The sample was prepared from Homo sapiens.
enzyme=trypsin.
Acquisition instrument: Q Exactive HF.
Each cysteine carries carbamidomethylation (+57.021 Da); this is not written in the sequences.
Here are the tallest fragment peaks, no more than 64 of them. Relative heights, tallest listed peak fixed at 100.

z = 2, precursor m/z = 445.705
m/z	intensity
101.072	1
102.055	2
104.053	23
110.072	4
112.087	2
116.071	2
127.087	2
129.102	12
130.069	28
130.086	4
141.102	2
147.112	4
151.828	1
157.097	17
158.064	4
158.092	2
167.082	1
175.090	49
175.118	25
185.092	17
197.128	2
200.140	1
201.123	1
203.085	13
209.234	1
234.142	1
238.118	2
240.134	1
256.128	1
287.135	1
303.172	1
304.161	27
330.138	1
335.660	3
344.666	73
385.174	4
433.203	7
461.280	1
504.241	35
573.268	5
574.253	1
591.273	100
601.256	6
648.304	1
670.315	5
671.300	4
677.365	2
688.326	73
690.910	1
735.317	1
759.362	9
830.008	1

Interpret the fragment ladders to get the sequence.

The 2+ precursor ion, m/z 445.705, has neutral mass 889.395 Da.

y series, C-terminal residue first, counted from water plus a proton (19.018):
y1 175.118: +156.100 = R
y2 304.161: +129.043 = E
y3 433.203: +129.042 = E
y4 504.241: +71.038 = A
y5 591.273: +87.032 = S
y6 688.326: +97.053 = P
y7 759.362: +71.036 = A
From the final y ion to the full peptide (MH+): 131.04 = M

Matched to MAPSAEER, 889.396 Da calc.

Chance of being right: 99%
What each peak is:
  102.055 immonium E
  104.053 immonium M
  112.087 immonium R-NH3
  157.097 internal PS-CO
  158.092 y1-NH3
  167.082 internal PS-H2O
  175.090 a2
  175.118 y1
  185.092 internal PS
  203.085 b2
  238.118 internal APS-H2O
  256.128 internal APS
  287.135 y2-NH3
  304.161 y2
  335.660 y6-H2O++
  344.666 y6++
  385.174 internal PSAE
  433.203 y3
  504.241 y4
  573.268 y5-H2O
  591.273 y5
  670.315 y6-H2O
  671.300 y6-NH3
  688.326 y6
  759.362 y7